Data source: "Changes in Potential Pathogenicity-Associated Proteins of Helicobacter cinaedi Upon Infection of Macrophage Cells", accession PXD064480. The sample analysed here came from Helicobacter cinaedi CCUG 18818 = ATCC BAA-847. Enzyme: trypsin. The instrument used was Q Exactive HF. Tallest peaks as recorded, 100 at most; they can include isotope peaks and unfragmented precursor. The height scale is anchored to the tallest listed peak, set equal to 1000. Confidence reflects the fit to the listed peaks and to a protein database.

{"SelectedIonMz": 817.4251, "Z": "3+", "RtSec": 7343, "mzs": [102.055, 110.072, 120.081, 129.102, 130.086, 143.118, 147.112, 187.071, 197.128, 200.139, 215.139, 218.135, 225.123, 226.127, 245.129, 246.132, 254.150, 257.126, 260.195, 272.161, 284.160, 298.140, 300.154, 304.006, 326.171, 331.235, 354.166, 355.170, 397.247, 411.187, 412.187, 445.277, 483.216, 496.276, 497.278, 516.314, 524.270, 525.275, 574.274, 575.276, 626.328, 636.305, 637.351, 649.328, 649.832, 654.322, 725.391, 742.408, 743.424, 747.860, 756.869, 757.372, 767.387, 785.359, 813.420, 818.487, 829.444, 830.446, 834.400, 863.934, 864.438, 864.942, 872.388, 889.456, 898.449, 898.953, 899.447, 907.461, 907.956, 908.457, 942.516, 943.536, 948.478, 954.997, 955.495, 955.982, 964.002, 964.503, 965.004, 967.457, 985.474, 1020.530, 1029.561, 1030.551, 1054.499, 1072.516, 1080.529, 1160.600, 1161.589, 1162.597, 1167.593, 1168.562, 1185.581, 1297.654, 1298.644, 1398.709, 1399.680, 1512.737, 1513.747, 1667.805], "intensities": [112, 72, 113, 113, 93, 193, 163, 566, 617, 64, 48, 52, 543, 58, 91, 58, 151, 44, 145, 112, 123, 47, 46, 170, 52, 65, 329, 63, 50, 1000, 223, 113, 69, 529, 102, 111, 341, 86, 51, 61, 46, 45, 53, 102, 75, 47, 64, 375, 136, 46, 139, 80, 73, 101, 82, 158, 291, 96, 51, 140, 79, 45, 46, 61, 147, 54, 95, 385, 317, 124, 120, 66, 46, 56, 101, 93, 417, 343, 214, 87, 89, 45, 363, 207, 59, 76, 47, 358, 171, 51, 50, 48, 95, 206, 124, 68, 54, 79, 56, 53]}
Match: [Gln->pyro-Glu]-QIEGILSTINTHMSLSPEANALK - firm, 99%
Chemical formula: C106H176N28O36S
Calculated monoisotopic mass: 2449.2523 Da
Error: +0.5 ppm
Protein: Chromosomal replication initiator protein DnaA (dnaA, A0ABN0B9I6)
Residues: 306-328
Protein's organism: Helicobacter cinaedi
Order not shown by the fragments: Q1-I2, P17-E18
Annotation:
ion	m/z
y1	147.112
y2	260.195
y3	331.235
y4	445.277
y5	516.314
y7	742.408
y8	829.444
y9	942.516
y10	1029.561
y11	1160.600
y12	1297.654
y12^2	649.328
y13	1398.709
y14	1512.737
y14^2	756.869
y15^2	813.420
y16^2	863.934
y17^2	907.461
y18^2	964.002
y19^2	1020.530
b2	225.123
b3	354.166
b4	411.187
b5	524.270
b6	637.351
y1-H2O	129.102
y1-NH3	130.086
y7-NH3	725.391
y14-H2O^2	747.860
y17-H2O^2	898.449
y18-H2O^2	954.997
y18-NH3^2	955.495
a2	197.128
a3	326.171
a5	496.276
internal EG	187.071
internal TI	215.139
internal ANA	257.126
internal PEA	298.140
internal IEG	300.154
internal PEANA	483.216
imm(E)	102.055
imm(H)	110.072
b2 13C	226.127
b3 13C	355.170
b4 13C	412.187
a5 13C	497.278
b5 13C	525.275
y12^2 13C	649.832
y14^2 13C	757.372
y8 13C	830.446
y16^2 13C	864.438
y16^2 13C2	864.942
y17-H2O^2 13C	898.953
y17-H2O^2 13C2	899.447
y17^2 13C	907.956
y17^2 13C2	908.457
y18^2 13C	964.503
y18^2 13C2	965.004
y14 13C	1513.747